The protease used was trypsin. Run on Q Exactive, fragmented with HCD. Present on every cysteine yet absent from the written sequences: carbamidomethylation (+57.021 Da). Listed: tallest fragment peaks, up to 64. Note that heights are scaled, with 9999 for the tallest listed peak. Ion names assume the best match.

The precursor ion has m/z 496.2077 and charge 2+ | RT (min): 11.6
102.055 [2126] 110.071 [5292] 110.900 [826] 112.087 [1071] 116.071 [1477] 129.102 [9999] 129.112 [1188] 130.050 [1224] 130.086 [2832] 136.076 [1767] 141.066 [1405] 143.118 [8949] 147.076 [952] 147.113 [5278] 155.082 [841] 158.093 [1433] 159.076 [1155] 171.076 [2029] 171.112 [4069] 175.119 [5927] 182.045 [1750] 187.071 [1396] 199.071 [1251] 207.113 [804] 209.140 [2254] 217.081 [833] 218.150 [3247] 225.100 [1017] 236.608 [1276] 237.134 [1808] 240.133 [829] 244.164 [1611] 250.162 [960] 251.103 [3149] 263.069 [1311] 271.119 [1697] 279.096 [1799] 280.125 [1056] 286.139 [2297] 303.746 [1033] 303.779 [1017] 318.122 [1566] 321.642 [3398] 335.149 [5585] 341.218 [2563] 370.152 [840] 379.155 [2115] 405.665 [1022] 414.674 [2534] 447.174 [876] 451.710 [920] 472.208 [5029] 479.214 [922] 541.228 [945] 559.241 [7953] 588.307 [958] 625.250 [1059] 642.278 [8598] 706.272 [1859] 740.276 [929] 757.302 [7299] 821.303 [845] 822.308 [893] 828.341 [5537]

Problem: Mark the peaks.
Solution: y1+ (175.12) | y2+ (335.15) | y3+ (472.21) | y4+ (559.24) | y4++ (280.13) | y5+ (706.27) | y6+ (821.30) | b2+ (171.11) | b3+ (286.14) | y1-NH3+ (158.09) | y2-NH3+ (318.12) | y4-H2O+ (541.23) | y4-H2O++ (271.12) | y5-CH4SO+ (642.28) | y6-CH4SO+ (757.30) | y7-CH4SO+ (828.34) | a2+ (143.12) | imm(H) (110.07) | imm(R-NH3) (112.09) | imm(R) (129.11) | y6+ 13C (822.31)

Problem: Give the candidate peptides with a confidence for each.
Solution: VADM(ox)SHCR
Posterior probability: 0.99

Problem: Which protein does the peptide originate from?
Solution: ATP-dependent RNA helicase me31b (me31B, P23128), residues 195 to 202.

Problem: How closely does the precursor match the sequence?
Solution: Taking 496.2078 as the calculated m/z, the error equals -0.3 ppm.

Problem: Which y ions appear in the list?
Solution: y1, y2, y3, y4, y5 and y6.

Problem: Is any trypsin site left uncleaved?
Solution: No, none.